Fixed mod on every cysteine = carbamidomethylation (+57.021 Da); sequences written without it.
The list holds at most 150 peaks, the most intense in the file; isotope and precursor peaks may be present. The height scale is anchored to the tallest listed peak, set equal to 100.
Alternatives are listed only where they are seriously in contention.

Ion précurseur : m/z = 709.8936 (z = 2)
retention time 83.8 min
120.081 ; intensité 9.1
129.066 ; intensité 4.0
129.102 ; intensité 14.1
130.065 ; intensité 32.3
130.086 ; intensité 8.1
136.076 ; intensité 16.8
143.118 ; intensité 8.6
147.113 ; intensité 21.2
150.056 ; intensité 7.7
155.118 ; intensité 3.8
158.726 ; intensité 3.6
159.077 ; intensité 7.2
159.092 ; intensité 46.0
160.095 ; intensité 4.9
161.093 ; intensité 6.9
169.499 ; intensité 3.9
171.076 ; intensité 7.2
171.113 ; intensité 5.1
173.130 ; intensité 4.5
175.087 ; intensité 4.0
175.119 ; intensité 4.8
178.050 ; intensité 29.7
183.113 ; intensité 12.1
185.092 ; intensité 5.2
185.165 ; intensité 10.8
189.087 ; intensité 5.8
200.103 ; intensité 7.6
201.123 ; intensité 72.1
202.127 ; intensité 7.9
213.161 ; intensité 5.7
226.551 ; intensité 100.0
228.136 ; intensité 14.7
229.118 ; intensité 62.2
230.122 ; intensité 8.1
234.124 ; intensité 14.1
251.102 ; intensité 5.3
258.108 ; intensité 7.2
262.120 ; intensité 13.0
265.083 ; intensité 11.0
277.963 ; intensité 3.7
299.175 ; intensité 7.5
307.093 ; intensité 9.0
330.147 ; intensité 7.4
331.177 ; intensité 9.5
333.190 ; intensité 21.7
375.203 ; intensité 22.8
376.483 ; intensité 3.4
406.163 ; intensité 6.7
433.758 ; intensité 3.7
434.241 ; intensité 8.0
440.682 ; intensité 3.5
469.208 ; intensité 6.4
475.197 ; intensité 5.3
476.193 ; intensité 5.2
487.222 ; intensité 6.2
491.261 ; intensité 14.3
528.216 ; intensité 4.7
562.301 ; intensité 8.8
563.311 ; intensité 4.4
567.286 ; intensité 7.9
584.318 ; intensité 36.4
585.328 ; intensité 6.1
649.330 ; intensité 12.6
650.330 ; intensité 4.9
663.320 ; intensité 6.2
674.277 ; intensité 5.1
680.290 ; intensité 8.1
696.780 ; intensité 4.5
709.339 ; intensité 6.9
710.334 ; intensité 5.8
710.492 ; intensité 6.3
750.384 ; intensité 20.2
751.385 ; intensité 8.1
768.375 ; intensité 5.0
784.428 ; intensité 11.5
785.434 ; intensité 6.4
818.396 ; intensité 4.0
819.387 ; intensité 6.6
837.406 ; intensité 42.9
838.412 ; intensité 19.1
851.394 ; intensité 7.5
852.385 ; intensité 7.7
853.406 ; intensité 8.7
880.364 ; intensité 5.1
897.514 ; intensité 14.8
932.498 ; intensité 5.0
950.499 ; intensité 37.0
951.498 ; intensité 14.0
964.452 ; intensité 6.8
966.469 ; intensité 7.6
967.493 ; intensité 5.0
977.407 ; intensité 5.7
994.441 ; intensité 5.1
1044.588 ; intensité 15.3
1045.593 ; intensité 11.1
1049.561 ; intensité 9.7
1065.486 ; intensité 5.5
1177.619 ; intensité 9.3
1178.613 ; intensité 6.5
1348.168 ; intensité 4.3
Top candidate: NFLFLTVPPTNR (prob. 99%)
Modified residues: none
Elemental formula: C67H103N17O17
Intensity explained: 16%
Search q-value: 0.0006
Residues the ladder does not order: N1-F2, T6-V7, P8-N11
Peak labels: immonium F = 120.081 | y1 = 175.119 | a2 = 234.124 | b2 = 262.120 | y6-H2O 2+ = 333.190 | b3 = 375.203 | y5-NH3 = 567.286 | y5 = 584.318 | y7 = 784.428 | y7 iso1 = 785.434 | y8 = 897.514 | y9 = 1044.588 | y9 iso1 = 1045.593

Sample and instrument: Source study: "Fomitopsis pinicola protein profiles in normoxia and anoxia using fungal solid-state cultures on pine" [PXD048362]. The sample was sourced from Fomitopsis pinicola. The enzyme used for digestion was trypsin. Measurements were performed with Orbitrap Exploris 480 as the instrument.